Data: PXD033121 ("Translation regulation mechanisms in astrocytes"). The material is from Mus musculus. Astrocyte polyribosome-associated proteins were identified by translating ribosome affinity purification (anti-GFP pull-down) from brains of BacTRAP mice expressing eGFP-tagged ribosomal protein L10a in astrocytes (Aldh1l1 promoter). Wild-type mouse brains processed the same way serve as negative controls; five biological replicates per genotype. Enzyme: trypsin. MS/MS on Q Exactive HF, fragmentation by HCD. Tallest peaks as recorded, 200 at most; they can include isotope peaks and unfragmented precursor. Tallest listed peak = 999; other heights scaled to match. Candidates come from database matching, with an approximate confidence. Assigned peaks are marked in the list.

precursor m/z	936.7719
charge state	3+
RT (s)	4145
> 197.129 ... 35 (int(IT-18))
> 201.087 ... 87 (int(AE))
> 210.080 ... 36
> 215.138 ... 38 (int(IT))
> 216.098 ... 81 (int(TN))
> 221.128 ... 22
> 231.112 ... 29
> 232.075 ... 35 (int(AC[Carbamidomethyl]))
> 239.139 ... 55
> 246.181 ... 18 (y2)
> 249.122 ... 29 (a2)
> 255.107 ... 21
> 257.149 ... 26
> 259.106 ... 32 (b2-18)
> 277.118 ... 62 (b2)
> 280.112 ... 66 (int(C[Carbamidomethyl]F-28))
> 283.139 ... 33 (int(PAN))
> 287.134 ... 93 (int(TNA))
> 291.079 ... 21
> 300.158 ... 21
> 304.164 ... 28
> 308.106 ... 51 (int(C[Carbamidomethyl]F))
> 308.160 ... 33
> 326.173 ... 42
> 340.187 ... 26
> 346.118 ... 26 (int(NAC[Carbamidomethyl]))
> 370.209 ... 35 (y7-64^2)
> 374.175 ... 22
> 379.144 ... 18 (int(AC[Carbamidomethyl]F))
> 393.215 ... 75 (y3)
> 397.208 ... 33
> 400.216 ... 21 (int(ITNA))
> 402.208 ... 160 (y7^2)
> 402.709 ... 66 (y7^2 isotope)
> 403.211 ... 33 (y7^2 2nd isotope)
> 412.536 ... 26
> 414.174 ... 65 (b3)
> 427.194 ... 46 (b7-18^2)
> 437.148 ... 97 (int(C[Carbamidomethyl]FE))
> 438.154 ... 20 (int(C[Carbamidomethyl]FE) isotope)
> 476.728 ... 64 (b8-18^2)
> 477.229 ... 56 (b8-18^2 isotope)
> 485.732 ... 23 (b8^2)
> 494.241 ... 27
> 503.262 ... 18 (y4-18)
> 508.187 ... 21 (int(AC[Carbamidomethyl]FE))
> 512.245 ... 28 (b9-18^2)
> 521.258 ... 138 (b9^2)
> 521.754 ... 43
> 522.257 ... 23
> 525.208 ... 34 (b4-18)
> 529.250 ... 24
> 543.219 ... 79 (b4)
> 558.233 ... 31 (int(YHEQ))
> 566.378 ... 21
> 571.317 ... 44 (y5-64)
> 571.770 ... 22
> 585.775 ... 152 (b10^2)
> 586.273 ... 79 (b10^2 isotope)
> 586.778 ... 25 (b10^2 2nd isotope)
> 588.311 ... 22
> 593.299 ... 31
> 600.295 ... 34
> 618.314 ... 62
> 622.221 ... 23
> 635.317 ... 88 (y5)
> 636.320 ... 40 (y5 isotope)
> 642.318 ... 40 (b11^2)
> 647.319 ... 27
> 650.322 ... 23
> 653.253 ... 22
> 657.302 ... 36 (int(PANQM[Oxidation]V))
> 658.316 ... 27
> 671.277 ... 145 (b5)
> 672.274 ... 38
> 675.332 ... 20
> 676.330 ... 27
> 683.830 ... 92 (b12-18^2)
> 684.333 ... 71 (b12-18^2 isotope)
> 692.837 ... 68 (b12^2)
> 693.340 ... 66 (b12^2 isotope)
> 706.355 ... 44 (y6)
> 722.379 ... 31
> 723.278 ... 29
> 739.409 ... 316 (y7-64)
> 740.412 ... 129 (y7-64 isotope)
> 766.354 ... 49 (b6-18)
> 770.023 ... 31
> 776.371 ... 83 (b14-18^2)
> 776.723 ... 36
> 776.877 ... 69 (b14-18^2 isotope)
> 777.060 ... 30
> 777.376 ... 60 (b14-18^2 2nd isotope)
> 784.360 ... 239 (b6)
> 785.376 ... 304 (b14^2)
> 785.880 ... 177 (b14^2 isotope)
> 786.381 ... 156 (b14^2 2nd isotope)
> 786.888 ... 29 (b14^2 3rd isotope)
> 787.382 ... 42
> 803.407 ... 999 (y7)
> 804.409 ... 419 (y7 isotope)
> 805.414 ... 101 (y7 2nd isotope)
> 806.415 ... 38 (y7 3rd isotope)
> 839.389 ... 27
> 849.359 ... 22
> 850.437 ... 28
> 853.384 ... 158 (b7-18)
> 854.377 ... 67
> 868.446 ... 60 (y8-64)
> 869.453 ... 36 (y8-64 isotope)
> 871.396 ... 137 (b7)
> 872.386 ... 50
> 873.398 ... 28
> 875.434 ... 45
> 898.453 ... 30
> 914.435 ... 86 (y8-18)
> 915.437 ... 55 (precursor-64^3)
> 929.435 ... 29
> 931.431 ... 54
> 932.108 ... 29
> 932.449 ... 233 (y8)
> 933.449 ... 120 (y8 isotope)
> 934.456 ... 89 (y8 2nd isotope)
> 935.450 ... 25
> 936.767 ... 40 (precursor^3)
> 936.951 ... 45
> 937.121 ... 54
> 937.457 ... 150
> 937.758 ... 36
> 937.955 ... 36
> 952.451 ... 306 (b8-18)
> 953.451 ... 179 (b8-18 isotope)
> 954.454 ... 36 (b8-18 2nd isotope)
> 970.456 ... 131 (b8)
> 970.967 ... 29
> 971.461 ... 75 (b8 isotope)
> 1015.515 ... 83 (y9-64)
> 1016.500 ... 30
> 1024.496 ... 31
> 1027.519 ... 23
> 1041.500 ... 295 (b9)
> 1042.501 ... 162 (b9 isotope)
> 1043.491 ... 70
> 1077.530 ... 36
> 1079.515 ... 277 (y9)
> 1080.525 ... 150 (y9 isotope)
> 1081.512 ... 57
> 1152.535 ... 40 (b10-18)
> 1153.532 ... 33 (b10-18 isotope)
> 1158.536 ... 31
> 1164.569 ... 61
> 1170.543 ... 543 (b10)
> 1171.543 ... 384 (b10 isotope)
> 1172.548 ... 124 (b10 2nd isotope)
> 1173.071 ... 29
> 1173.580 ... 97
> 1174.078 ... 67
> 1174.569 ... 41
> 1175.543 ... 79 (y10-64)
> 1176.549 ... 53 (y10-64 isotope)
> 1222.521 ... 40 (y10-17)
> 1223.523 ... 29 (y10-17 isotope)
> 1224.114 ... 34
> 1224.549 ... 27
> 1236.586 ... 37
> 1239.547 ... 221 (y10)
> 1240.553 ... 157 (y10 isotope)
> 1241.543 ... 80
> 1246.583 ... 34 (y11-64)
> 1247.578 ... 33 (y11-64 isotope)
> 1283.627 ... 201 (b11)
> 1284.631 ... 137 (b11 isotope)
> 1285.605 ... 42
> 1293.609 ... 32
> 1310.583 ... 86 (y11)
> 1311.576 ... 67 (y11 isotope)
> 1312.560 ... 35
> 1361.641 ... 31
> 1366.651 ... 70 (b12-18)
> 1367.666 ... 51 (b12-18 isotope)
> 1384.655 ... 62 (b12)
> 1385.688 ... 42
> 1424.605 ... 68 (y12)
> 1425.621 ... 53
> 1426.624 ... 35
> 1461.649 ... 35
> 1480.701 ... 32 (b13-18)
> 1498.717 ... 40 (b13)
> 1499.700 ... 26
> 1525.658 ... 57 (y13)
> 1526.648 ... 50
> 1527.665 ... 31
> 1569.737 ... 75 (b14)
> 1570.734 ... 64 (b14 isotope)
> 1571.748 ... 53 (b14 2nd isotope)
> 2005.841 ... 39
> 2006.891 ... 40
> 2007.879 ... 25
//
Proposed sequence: [Acetyl]-AYHEQLSVAEITNAC[Carbamidomethyl]FEPANQM[Oxidation]VK
Posterior probability: 85%
Modifications: acetylation on the N-terminus, carbamidomethylation on C15 and oxidation on M22
Elemental formula: C121H186N32O41S2
Precursor error: +1.6 ppm
Bonds covered: 20 of 23
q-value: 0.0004